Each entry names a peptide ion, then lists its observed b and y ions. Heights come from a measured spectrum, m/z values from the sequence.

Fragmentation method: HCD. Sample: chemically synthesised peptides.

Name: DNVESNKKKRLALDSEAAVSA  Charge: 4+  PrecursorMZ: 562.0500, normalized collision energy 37
177.087 100 y(2)
230.077 40 b(2)
276.155 3 y(3)
329.146 9 b(3)
458.188 2 b(4)
537.965 2 b(14)^3
566.976 4 b(15)^3
609.990 9 b(16)^3
633.669 8 b(17)^3
692.389 4 b(12)^2
729.917 3 y(14)^2
748.931 6 b(13)^2
806.444 13 b(14)^2
849.960 15 b(15)^2
914.482 54 b(16)^2
950.000 46 b(17)^2
985.519 35 b(18)^2

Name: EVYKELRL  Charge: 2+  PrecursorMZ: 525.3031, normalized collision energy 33
132.102 1 y(1)
229.118 24 b(2)
288.203 12 y(2)
329.716 18 y(5)^2
392.182 1 b(3)
401.287 36 y(3)
411.248 50 y(6)^2
459.756 47 b(7)^2
460.782 14 y(7)^2
530.330 84 y(4)
649.319 3 b(5)
658.425 70 y(5)
821.488 100 y(6)
918.504 1 b(7)
920.556 3 y(7)

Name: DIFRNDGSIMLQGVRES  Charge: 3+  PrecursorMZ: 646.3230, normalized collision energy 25
106.050 8 y(1)
229.118 8 b(2)
235.092 2 y(2)
338.175 11 y(6)^2
391.194 20 y(3)
394.717 15 y(7)^2
453.209 6 b(8)^2
460.237 13 y(8)^2
490.262 14 y(4)
509.751 16 b(9)^2
516.779 4 y(9)^2
547.283 100 y(5)
575.271 23 b(10)^2
631.814 9 b(11)^2
675.342 90 y(6)
695.843 2 b(12)^2
724.354 9 b(13)^2
761.358 4 b(6)
788.426 53 y(7)
818.379 4 b(7)
851.938 10 b(15)^2
854.925 7 y(15)^2
905.411 35 b(8)
916.460 7 b(16)^2
919.467 27 y(8)
1018.495 62 b(9)
1149.536 32 b(10)
1262.620 7 b(11)

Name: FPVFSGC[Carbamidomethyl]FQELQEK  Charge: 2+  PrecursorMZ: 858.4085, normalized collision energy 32
147.113 100 y(1)
245.128 88 b(2)
276.155 38 y(2)
344.197 51 b(3)
404.214 11 y(3)
491.265 18 b(4)
517.298 22 y(4)
646.341 19 y(5)
774.399 12 y(6)
784.874 28 y(13)^2
921.468 17 y(7)
1081.498 18 y(8)
1138.520 39 y(9)
1199.519 9 b(10)
1225.552 65 y(10)
1372.620 74 y(11)
1471.689 23 y(12)
1568.741 14 y(13)

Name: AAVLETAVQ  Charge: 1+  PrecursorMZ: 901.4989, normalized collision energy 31
147.076 36 y(1)
242.150 100 b(3)
246.145 26 y(2)
355.234 29 b(4)
484.277 21 b(5)
585.324 33 b(6)
656.361 36 b(7)
660.356 16 y(6)

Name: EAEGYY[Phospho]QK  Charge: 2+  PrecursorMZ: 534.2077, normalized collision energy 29
147.113 17 y(1)
201.087 8 b(2)
275.171 8 y(2)
341.136 6 y(4)^2
369.647 7 y(5)^2
518.201 68 y(3)
681.264 18 y(4)
738.286 100 y(5)
867.328 17 y(6)

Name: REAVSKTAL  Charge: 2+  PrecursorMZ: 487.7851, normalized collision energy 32
132.102 15 y(1)
203.139 27 y(2)
286.151 2 b(2)
304.187 7 y(3)
336.195 4 b(6)^2
357.188 5 b(3)
386.719 56 b(7)^2
422.238 57 b(8)^2
432.282 3 y(4)
456.257 38 b(4)
519.314 3 y(5)
543.289 42 b(5)
671.383 100 b(6)
772.431 12 b(7)
843.468 3 b(8)

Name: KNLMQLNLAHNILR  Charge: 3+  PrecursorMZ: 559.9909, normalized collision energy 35
175.119 73 y(1)
243.145 6 b(2)
288.203 27 y(2)
308.168 4 b(5)^2
326.698 45 y(5)^2
356.229 6 b(3)
362.217 9 y(6)^2
401.287 16 y(3)
418.759 9 y(7)^2
475.780 7 y(8)^2
478.273 6 b(8)^2
515.330 61 y(4)
532.322 10 y(9)^2
615.328 19 b(5)
652.389 100 y(5)
661.872 24 y(11)^2
718.414 25 y(12)^2
723.426 84 y(6)
728.412 13 b(6)
775.435 19 y(13)^2
836.510 25 y(7)
842.455 27 b(7)
950.553 48 y(8)
955.539 6 b(8)
1063.637 28 y(9)
1191.696 15 y(10)
1322.736 4 y(11)